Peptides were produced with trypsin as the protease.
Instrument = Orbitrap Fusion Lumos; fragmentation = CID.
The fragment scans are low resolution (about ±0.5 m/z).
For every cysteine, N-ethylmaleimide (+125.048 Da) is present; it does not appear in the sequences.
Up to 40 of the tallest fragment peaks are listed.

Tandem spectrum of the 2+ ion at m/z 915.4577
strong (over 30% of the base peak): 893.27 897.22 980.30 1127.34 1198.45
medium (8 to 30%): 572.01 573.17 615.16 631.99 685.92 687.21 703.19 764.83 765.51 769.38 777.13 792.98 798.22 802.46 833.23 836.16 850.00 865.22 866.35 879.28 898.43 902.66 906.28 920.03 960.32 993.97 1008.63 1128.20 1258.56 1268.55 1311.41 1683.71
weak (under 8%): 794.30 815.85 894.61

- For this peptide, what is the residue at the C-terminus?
  Lysine [K].

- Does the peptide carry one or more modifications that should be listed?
  Modifications to report: none.

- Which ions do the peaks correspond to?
  y7 = 836.16, y8 +G = 893.27, y9 +S = 980.30, y10 +F = 1127.34, y11 +A = 1198.45, y12 +I = 1311.41, y14++ +NQ = 777.13, b5 = 631.99, b6 +A = 703.19, b15 = 1683.71, b5-NH3 = 615.16, b7-NH3 = 833.23, precursor-H2O++ = 906.28, y10 iso1 = 1128.20

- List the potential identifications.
  YINQIAFSGANDFLEK
Reliability: 99%

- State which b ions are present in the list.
  b5, b6 and b15.

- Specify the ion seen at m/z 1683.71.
  The peak at m/z 1683.71 is assigned to b15, which represents the first 15 residues (YINQIAFSGANDFLE), charge 1+.

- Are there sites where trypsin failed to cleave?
  None were missed.